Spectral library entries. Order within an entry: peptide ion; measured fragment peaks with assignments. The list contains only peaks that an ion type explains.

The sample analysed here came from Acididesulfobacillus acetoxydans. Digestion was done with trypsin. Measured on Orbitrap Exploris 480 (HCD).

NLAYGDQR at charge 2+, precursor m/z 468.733
112.09 : 1 = imm(R-NH3)
136.08 : 6 = imm(Y)
157.13 : 2 = LA-CO internal
158.09 : 1 = y1-NH3
175.12 : 8 = y1
185.13 : 2 = LA internal
200.14 : 80 = a2
211.11 : 4 = b2-NH3
228.14 : 37 = b2
281.16 : 2 = b3-H2O
282.15 : 4 = b3-NH3
286.15 : 4 = y2-NH3
299.17 : 15 = b3
303.18 : 54 = y2
319.65 : 3 = y5^2
418.21 : 4 = y3
458.20 : 2 = y4-NH3
475.23 : 22 = y4
621.27 : 3 = y5-NH3
638.29 : 57 = y5
692.31 : 3 = y6-NH3
709.33 : 100 = y6
822.41 : 3 = y7
Confidence: 0.99

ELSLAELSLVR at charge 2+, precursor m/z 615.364
102.06 : 16 = a1
173.13 : 16 = LS-CO internal
175.12 : 28 = y1
183.11 : 8 = LS-H2O internal
185.13 : 11 = LA internal
185.17 : 14 = LV-CO internal
201.12 : 30 = LS internal
213.16 : 7 = LV internal
215.14 : 59 = a2
243.14 : 21 = b2
312.16 : 14 = b3-H2O
330.17 : 9 = b3
387.27 : 9 = y3
425.24 : 8 = b4-H2O
474.31 : 18 = y4
587.39 : 31 = y5
716.43 : 65 = y6
787.47 : 100 = y7
900.56 : 15 = y8
987.59 : 80 = y9
Confidence: 0.99

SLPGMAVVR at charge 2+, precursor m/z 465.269
158.09 : 6 = y1-NH3
173.13 : 55 = a2
175.12 : 41 = y1
201.12 : 17 = b2
274.19 : 6 = y2
286.12 : 4 = PGM internal
365.21 : 100 = y7^2
373.26 : 5 = y3
444.29 : 14 = y4
575.33 : 21 = y5
632.36 : 57 = y6
729.41 : 62 = y7
Confidence: 0.99

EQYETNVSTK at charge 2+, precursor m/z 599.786
102.06 : 7 = a1
129.10 : 8 = y1-H2O
130.09 : 2 = y1-NH3
136.08 : 100 = imm(Y)
147.11 : 5 = y1
240.10 : 16 = b2-H2O
241.08 : 3 = b2-NH3
248.16 : 3 = y2
258.11 : 7 = b2
335.20 : 12 = y3
403.16 : 5 = b3-H2O
434.26 : 4 = y4
471.24 : 2 = y8^2
526.26 : 3 = y9-H2O^2
548.31 : 6 = y5
649.35 : 24 = y6
760.39 : 6 = y7-H2O
778.40 : 19 = y7
923.45 : 3 = y8-H2O
941.46 : 27 = y8
Confidence: 0.99